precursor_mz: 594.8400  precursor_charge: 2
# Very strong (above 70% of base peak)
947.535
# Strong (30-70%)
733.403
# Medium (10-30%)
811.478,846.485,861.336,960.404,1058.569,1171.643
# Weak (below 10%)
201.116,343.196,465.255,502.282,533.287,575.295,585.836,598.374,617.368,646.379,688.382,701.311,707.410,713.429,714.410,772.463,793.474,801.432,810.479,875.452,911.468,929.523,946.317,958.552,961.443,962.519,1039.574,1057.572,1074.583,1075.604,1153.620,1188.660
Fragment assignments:
- 533.287: y5+
- 646.379: y6+
- 733.403: y7+
- 846.485: y8+
- 947.535: y9+
- 1075.604: y10+
- 343.196: b3+
- 929.523: y9-H2O+
- 1057.572: y10-H2O+
- 1058.569: y10-NH3+
- 585.836: precursor-H2O++
Likeliest peptide: LQTLSLSLADK (prob. 99%)
PTMs: none; Elemental formula: C52H93N13O18; Calculated monoisotopic mass: 1187.6762 Da; Bond coverage: 6 of 10; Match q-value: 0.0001; Taxon: Periconia digitata; Measured neutral mass: 1187.665 Da

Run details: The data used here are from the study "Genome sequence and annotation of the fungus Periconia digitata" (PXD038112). The biological material was derived from Periconia digitata. Sample details: strain: Y3 (CNCM I-4278); material: mycelium. Digest: trypsin. Analysis was carried out on timsTOF Pro.